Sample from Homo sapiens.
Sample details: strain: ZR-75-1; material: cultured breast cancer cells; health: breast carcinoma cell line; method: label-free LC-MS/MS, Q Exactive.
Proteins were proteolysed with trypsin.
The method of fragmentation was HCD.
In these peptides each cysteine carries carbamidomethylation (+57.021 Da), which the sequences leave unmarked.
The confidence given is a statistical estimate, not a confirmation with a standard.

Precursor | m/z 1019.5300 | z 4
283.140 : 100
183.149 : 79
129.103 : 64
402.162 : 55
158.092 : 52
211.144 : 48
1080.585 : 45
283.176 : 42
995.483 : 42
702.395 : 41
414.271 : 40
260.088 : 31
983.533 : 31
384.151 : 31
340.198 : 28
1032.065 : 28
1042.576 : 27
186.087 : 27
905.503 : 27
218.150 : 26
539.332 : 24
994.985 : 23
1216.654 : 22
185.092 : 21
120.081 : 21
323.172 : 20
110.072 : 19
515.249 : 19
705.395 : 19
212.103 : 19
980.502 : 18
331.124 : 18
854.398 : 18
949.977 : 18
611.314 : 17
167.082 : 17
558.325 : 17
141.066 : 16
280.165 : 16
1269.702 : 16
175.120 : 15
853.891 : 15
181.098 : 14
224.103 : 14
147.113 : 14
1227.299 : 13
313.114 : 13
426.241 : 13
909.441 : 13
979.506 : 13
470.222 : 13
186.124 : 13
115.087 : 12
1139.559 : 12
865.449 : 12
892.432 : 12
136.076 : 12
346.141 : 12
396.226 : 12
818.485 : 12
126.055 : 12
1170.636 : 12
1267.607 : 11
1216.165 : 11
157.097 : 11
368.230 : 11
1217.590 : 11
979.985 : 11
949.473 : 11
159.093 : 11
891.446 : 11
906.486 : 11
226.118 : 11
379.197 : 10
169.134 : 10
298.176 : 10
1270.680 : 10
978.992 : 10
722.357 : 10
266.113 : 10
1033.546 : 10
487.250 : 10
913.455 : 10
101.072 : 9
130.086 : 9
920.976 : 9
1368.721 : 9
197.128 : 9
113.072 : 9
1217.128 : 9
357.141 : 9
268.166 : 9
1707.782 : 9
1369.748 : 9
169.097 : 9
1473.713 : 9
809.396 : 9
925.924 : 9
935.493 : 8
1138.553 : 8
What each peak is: 147.113 y1 | 218.150 y2 | 414.271 y4 | 558.325 y6 | 705.395 y7 | 818.485 y8 | 905.503 y9 | 1042.576 y10 | 1170.636 y11 | 1269.702 y12 | 983.533 y18++ | 1032.065 y19++ | 1080.585 y20++ | 1216.165 y23++ | 1227.299 y35+++ | 186.087 b2 | 283.140 b3 | 396.226 b4 | 935.493 b9 | 129.103 y1-H2O | 130.086 y1-NH3 | 266.113 b3-NH3 | 379.197 b4-NH3 | 949.473 b19-H2O++ | 949.977 b19-NH3++ | 158.092 a2 | 368.230 a4 | 268.166 PVA internal | 280.165 LPS-H2O internal | 298.176 LPS internal | 323.172 PPQ internal | 340.198 PNK internal | 384.151 NGPN[Deamidated] internal | 611.314 PNKPSS internal | 101.072 imm(Q) | 110.072 imm(H) | 120.081 imm(F)
Likeliest peptide: NAPLPSLQNGPN[Deamidated]TPNKPSSPPPPQQFVVQHSLFGSPVAK - long shot; or NAPLPSLQNGPNTPN[Deamidated]KPSSPPPPQQFVVQHSLFGSPVAK - long shot; or NAPLPSLQN[Deamidated]GPNTPNKPSSPPPPQQFVVQHSLFGSPVAK - long shot
The site of the modification is ambiguous.
From protein: Myocardin-related transcription factor B (MRTFB, Q9ULH7)